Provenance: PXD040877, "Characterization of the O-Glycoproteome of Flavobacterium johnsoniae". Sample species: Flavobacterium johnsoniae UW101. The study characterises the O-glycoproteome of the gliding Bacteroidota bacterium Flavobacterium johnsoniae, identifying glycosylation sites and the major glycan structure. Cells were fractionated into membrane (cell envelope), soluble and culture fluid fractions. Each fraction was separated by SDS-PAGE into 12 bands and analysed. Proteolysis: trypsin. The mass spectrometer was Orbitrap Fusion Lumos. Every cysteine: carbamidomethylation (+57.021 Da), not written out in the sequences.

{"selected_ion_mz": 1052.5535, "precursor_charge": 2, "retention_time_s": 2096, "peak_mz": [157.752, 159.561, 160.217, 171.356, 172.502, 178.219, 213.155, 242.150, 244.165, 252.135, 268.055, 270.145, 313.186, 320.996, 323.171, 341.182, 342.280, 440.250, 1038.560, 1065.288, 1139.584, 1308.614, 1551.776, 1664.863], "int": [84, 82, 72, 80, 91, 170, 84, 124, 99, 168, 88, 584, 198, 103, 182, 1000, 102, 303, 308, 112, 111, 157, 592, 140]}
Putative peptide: [Acetyl]-NLAVLPNSNTPVSSTSVHPK (confidence 35%)
Neutral mass: 2103.092 Da
Fragment ions: a2 = 242.150; y2 = 244.165; b2-H2O = 252.135; b2 = 270.145; a3 = 313.186; b3-H2O = 323.171; b3 = 341.182; b4 = 440.250; y10 = 1038.560; y15 = 1551.776; y16 = 1664.863